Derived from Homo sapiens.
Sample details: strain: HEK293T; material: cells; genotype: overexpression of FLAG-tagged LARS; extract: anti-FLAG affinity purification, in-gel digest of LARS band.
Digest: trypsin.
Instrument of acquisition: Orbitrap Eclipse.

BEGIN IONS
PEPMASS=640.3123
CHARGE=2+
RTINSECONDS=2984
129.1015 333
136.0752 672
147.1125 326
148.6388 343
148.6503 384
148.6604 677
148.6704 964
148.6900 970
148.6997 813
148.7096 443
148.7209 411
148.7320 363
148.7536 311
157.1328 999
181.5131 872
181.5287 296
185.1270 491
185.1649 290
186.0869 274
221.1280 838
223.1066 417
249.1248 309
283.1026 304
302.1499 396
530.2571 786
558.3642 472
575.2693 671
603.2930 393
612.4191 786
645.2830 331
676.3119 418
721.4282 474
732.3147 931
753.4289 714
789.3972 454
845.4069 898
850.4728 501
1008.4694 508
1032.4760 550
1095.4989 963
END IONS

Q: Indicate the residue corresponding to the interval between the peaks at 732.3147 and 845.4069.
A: The observed gap, 113.0922, agrees with the residue mass of leucine or isoleucine (L/I), 113.0841.

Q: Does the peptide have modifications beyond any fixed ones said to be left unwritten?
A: Negative.

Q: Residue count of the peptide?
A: Residue count: 12.

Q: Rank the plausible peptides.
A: ALSYLSDGPNDK
Conf.: secure, 99%

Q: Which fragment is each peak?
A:
y1-H2O 129.10
immonium Y 136.08
y1 147.11
a2 157.13
b2 185.13
y5 530.26
y6 645.28
y7 732.31
y8 845.41
y9 1008.47
y10 1095.50

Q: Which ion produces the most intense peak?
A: m/z 157.1328 is due to a2, that is, the first 2 residues (AL), charge 1+, minus CO.